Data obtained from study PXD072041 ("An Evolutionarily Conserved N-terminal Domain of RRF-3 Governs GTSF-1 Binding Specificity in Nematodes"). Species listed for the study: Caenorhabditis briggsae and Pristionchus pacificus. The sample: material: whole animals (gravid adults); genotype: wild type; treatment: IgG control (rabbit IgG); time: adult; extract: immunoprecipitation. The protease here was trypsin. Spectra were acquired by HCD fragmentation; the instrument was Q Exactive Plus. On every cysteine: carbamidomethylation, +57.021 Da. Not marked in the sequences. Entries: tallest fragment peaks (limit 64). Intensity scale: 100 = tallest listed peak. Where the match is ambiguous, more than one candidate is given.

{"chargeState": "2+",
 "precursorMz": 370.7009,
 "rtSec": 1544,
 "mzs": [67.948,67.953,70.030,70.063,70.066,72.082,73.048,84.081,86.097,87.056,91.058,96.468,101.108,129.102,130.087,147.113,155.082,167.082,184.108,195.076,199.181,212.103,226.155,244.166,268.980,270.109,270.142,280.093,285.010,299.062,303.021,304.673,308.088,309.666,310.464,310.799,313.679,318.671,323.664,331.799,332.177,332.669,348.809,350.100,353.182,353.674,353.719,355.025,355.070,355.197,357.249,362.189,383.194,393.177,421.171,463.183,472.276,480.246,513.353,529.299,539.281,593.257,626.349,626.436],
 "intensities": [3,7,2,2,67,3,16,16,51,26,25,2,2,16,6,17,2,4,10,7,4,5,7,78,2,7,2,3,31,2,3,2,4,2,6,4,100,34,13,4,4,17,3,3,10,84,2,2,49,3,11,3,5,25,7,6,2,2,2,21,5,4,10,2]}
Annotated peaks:
  147.113 y1
  244.166 y2
  357.249 y3
  472.276 y4
  529.299 y5
  626.349 y6
  313.679 y6++
  212.103 b2
  129.102 y1-H2O
  130.087 y1-NH3
  226.155 y2-H2O
  304.673 y6-H2O++
  195.076 b2-NH3
  87.056 a1
  184.108 a2
  362.189 prec-NH3++
  155.082 internal PG
  270.109 internal PGD
  383.194 internal PGDL
  480.246 internal PGDLP
  70.066 imm P
  84.081 imm K-NH3
  86.097 imm L/I
  101.108 imm K
Putative IDs:
  NPGDLPK (high, 99%)
Mods: none | Elemental formula: C32H53N9O11 | Precursor error: +1.1 ppm | Matched intensity: 54% | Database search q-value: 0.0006 | Protein match: Pyruvate kinase (WBGene00108891, A0A2A6BV53) | Protein positions: 507-513 | Species: Pristionchus pacificus | Neutral mass: 739.387 Da